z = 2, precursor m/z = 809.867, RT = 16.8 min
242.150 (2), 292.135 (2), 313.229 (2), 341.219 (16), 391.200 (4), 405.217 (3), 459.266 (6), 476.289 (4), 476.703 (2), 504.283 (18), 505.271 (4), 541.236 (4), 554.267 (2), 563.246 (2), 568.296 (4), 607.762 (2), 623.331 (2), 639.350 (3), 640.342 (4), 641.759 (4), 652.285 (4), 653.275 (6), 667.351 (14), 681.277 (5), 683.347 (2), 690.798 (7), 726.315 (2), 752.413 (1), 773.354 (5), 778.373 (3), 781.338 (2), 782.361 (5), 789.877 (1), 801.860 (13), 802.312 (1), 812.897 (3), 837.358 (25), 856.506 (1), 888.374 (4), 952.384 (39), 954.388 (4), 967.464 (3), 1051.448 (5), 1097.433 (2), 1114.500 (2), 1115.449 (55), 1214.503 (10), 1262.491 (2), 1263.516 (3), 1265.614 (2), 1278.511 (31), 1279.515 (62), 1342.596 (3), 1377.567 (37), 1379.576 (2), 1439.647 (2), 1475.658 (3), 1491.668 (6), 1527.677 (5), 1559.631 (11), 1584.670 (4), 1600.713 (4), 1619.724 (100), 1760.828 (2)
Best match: GAIVYYDGQM[+15.9949]NDTR
Confidence: high
Modified residues: oxidation on M10
Backbone bonds with an ion: 9 of 13
Protein: Glycerol-3-phosphate dehydrogenase (AM587_10005591, W2GX94)
Residues the ladder does not order: A2-I3, G8-Q9, D12-R14
Annotation: {"242.15": "b3", "341.22": "b4", "391.20": "y3", "476.29": "a5", "504.28": "b5", "541.24": "int(VYYD)", "639.35": "a6", "667.35": "b6", "773.35": "y7-CH4SO", "781.34": "y13^2+", "782.36": "b7", "837.36": "y7", "952.38": "y8", "967.46": "b9", "1051.45": "y9-CH4SO", "1097.43": "y9-H2O", "1114.50": "b10", "1115.45": "y9", "1278.51": "y10", "1377.57": "y11"}

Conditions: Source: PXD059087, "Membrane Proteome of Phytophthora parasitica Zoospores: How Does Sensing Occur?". Species of origin: Phytophthora nicotianae. Protease: trypsin. MS instrument: timsTOF Pro.